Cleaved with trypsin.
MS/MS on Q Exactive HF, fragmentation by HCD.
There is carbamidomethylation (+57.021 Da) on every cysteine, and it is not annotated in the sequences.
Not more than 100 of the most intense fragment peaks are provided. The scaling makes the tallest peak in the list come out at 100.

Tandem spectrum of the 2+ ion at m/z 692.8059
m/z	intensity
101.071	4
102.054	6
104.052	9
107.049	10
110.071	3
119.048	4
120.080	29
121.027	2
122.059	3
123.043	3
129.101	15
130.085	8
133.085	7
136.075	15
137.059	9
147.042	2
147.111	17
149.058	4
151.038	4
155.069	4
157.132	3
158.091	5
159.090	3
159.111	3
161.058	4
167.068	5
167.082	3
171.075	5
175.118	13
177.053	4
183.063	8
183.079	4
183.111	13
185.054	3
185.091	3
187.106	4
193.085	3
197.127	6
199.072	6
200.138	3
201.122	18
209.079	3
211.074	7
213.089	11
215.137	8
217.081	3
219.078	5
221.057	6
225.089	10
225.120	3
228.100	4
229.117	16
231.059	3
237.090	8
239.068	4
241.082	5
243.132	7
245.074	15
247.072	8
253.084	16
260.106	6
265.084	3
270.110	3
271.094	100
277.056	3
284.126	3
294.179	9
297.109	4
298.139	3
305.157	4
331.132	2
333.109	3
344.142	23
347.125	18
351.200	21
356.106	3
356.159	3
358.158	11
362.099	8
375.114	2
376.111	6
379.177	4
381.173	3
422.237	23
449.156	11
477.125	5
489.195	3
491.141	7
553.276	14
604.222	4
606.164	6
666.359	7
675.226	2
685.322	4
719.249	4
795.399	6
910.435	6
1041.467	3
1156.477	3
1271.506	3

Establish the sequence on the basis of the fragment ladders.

With a charge of 2+, the precursor at m/z 692.8059 amounts to 1383.597 Da as a neutral molecule.

y series | from C-terminus | start H2O + H+ (19.018):
y1 147.111: +128.093 = K
y2 294.179: +147.068 = F
y3 351.200: +57.021 = G
y4 422.237: +71.037 = A
y5 553.276: +131.039 = M
y6 666.359: +113.083 = L/I
y7 795.399: +129.040 = E
y8 910.435: +115.036 = D
y9 1041.467: +131.032 = M
y11 1271.506: +230.039 = maybe D + D
From the final y ion to the whole peptide (MH+): 113.10 = L/I

Beginning at a proton (1.007), read the b ions from the N-terminus:
b2 229.117: +228.110 = tentatively D + L/I, or E + V, or M + P, order unknown
b3 344.142: +115.025 = D
b ion 719.249: +375.107 = a gap, not read here

Across the two ladders, b 229.117 to the complement of y 1271.506: 115.01 = D

matched_peptide = IDDMDELMAGFK; calculated_mass = 1383.605 Da. The ladders do not distinguish L from I.

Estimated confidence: confident, 99%
Peak identities: 102.054 = immonium E, 104.052 = immonium M, 120.080 = immonium F, 129.101 = y1-H2O, 130.085 = y1-NH3, 147.111 = y1, 201.122 = a2, 229.117 = b2, 260.106 = internal MAG, 294.179 = y2, 344.142 = b3, 351.200 = y3, 358.158 = internal DEL, 362.099 = internal DDM, 422.237 = y4, 477.125 = internal DDMD, 489.195 = internal MDEL, 491.141 = internal DMDE, 553.276 = y5, 666.359 = y6, 719.249 = b6, 795.399 = y7, 910.435 = y8, 1041.467 = y9, 1271.506 = y11